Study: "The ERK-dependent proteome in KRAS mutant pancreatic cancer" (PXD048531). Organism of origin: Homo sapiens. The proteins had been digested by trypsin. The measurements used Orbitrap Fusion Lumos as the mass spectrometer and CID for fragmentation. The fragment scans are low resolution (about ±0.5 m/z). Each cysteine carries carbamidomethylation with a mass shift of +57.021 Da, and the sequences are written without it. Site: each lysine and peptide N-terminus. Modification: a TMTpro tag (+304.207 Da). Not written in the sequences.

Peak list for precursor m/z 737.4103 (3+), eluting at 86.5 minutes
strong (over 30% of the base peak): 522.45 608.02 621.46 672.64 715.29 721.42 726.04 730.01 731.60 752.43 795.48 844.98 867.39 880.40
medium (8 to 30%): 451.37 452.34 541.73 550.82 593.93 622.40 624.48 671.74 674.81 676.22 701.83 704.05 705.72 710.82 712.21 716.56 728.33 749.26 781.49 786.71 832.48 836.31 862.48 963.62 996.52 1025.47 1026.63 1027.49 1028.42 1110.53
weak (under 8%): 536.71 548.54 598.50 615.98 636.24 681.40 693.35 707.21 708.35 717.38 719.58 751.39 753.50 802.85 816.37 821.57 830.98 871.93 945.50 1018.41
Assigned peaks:
* 451.37 = y1
* 522.45 = y2
* 621.46 = y3
* 752.43 = y4
* 867.39 = y5
* 996.52 = y6
* 1110.53 = y7
* 624.48 = y8^2
* 674.81 = y9^2
* 862.48 = b5
* 963.62 = b6
* 550.82 = b7^2
* 608.02 = b8^2
* 672.64 = b9^2
* 730.01 = b10^2
* 795.48 = b11^2
* 844.98 = b12^2
* 880.40 = b13^2 or y13^2
* 622.40 = y3 M+1
* 753.50 = y4 M+1
Match: FPSLLTHNEN(+0.98)MVAK - 0.98
Elemental formula: C87[13C]14H162N20[15N]4O28S | Precursor mass error: +1.3 ppm | Matched intensity: 56% | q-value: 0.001 | Organism: Homo sapiens | Order not shown by the fragments: F1-L5